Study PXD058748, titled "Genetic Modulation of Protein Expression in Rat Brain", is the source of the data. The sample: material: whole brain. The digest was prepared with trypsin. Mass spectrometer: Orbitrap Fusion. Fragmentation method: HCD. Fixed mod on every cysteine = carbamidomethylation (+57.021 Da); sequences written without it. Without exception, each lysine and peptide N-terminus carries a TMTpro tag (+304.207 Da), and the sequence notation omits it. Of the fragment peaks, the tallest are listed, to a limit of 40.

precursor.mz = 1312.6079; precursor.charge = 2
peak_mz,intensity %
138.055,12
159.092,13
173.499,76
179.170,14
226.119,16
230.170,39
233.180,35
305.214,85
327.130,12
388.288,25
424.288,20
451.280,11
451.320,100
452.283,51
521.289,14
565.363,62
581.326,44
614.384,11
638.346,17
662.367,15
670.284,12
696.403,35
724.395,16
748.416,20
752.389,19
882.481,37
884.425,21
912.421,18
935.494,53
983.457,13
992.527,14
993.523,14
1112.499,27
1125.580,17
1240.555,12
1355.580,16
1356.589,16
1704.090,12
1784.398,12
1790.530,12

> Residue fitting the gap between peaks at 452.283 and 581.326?
The difference is 129.043, which corresponds to glutamate (E), residue mass 129.043.

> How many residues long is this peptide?
The peptide has 17 residues.

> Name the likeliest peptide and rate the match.
* FEGNCAEQDGSGWWMNK [99%]

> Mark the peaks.
y1 = 451.32, tag ion = 305.21, y2 = 565.36, b1 = 452.28, b2 = 581.33, y4 = 882.48, y3 = 696.40, b7 = 1112.50, a5 = 884.43, a1 = 424.29, b4 = 752.39, b5 = 912.42, b3 = 638.35, y6 = 1125.58, b9+i = 1356.59, b9 = 1355.58, a4 = 724.40, immonium W = 159.09, b6 = 983.46, b8 = 1240.56

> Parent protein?
Fibrinogen gamma chain (Fgg, P02680), residues 348 to 364.

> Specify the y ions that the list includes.
y1, y2, y3, y4 and y6.

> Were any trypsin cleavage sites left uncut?
No.

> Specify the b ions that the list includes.
b1, b2, b3, b4, b5, b6, b7, b8 and b9.